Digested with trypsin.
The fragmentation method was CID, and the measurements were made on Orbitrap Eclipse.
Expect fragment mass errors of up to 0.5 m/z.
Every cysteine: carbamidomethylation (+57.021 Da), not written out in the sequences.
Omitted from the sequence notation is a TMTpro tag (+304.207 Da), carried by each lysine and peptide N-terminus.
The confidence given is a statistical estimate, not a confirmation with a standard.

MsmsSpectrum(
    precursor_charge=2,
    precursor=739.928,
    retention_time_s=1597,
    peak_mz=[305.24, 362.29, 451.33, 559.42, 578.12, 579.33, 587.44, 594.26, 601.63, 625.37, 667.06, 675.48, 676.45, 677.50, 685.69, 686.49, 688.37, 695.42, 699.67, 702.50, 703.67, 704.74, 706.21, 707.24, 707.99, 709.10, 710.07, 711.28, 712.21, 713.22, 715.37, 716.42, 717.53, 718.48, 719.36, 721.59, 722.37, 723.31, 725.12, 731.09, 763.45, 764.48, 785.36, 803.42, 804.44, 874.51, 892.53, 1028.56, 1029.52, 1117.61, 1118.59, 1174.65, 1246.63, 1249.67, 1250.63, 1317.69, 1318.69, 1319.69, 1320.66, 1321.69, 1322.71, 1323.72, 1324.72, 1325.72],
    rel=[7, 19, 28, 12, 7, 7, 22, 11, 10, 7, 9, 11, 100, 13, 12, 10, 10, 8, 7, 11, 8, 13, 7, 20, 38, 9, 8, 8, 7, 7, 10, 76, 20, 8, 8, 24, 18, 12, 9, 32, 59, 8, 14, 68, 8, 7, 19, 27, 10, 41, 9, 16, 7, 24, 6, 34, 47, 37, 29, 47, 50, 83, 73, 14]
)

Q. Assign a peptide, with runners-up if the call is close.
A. GPQESPQK
Certainty: firm
Other possibilities: -

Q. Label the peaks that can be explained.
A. b1 362.29, y1 451.33, a3 559.42, y2 579.33, b3 587.44, y3 676.45, y3 isotope 677.50, a4 688.37, b4 716.42, b4 isotope 717.53, p-H2O^2 731.09, y4 763.45, y4 isotope 764.48, b5-H2O 785.36, b5 803.42, b5 isotope 804.44, y5-H2O 874.51, y5 892.53, b7 1028.56, b7 isotope 1029.52, y7 1117.61, y7 isotope 1118.59

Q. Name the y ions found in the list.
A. y1, y2, y3, y4, y5 and y7.